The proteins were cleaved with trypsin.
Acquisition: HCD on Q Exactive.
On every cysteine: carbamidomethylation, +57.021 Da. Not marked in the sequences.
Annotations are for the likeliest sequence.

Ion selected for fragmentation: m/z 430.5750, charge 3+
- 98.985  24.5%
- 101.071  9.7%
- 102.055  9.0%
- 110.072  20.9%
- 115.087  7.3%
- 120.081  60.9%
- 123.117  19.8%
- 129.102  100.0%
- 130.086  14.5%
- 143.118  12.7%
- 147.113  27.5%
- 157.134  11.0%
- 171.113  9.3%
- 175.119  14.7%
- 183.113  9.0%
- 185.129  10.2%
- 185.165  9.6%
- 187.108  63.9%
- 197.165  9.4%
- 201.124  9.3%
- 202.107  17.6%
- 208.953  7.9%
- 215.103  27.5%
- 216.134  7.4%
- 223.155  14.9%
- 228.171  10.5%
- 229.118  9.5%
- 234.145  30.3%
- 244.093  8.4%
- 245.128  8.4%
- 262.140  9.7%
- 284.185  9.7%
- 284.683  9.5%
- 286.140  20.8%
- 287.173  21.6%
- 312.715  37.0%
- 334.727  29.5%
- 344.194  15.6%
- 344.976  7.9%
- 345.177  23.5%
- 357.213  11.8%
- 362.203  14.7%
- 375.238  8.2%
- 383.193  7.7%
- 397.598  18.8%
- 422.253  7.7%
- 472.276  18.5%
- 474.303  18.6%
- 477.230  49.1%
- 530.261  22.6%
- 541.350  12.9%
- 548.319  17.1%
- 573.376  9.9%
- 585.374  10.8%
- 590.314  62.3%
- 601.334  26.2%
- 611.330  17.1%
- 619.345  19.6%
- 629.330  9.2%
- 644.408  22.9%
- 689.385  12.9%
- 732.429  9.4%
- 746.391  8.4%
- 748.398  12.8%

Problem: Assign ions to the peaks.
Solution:
* 147.113 = y1+
* 234.145 = y2+
* 362.203 = y3+
* 477.230 = y4+
* 590.314 = y5+
* 689.385 = y6+
* 228.171 = b2+
* 357.213 = b3+
* 601.334 = b5+
* 129.102 = y1-H2O+
* 130.086 = y1-NH3+
* 216.134 = y2-H2O+
* 344.194 = y3-H2O+
* 345.177 = y3-NH3+
* 101.071 = Q immonium
* 102.055 = E immonium
* 120.081 = F immonium

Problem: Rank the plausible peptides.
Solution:
  VKEPFVIDQSK, almost certain